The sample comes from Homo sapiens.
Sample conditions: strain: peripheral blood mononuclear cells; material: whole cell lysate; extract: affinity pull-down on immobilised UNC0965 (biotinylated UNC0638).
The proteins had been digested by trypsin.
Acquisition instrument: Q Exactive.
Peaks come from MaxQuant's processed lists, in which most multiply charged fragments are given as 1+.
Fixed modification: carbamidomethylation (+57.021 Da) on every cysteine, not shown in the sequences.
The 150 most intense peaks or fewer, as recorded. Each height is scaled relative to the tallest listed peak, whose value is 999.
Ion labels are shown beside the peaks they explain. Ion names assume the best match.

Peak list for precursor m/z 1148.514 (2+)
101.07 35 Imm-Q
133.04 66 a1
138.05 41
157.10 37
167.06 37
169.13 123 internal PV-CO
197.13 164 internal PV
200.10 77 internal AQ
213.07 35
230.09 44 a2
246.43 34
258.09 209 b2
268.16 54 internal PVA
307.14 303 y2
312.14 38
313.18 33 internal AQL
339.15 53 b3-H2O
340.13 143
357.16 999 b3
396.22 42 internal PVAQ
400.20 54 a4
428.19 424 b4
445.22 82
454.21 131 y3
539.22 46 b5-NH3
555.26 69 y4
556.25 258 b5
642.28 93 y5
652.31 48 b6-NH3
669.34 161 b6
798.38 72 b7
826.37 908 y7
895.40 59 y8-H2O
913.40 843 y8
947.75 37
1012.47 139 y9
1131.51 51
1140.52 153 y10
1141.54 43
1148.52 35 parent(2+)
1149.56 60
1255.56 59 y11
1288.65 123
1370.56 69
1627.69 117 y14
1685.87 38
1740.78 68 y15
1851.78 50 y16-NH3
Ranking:
#1 CPVAQLEQDDQVSPSSTFCK (99%)
Formula: C95H150N26O36S2
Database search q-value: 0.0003
Residues the ladder does not order: C1-P2, Q8-D9, P14-S15, C19-K20